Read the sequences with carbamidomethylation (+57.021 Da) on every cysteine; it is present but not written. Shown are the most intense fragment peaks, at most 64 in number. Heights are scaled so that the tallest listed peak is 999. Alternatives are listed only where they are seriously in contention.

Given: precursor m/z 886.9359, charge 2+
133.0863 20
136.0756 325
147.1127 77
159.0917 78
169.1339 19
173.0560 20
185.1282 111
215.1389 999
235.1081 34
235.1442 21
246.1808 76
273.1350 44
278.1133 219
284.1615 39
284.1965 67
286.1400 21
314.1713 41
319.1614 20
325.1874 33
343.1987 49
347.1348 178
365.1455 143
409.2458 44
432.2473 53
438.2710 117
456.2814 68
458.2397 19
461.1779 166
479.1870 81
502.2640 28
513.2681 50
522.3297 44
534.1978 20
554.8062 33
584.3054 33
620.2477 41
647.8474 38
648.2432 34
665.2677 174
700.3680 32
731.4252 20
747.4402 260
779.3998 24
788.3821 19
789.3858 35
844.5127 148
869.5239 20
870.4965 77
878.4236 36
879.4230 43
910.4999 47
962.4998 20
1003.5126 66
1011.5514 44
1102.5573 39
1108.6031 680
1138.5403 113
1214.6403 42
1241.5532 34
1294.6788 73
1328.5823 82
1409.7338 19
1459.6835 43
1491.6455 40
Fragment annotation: 147.1127 [y1 +K]; 246.1808 [y2 +V]; 409.2458 [y3 +Y]; 522.3297 [y4 +L]; 747.4402 [y6 +PQ]; 910.4999 [y7 +Y]; 1011.5514 [y8 +T]; 1108.6031 [y9 +P]; 554.8062 [y9^2]; 1294.6788 [y10 +W]; 647.8474 [y10^2]; 278.1133 [b2 +(+43.01)-AY]; 365.1455 [b3 +S]; 479.1870 [b4 +N]; 665.2677 [b5 +W]; 347.1348 [b3-18]; 461.1779 [b4-18]; 648.2432 [b5-17]; 878.4236 [precursor-17^2]; 502.2640 [internal-YPQL]; 700.3680 [internal-PTYPQL]; 136.0756 [Y immonium]; 159.0917 [W immonium]
Putative IDs:
- (+43.01)-AYSNWPTYPQLYVK: 99%
Formula: C85H117N19O23
Calculated mass: 1771.8570 Da
Error: +0.2 ppm
Cleavages seen: 11 of 13
Order not shown by the fragments: A1-Y2, P9-Q10

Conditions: The biological material was derived from Homo sapiens. Recorded for this sample: material: cells; strain: 143B.TK- and its rho0 derivative (mixed); method: SILAC labelling, Q Exactive; silac mix: rho0 cells versus parental 143B.TK- cells. The enzyme used for digestion was trypsin. Fragmentation type: HCD.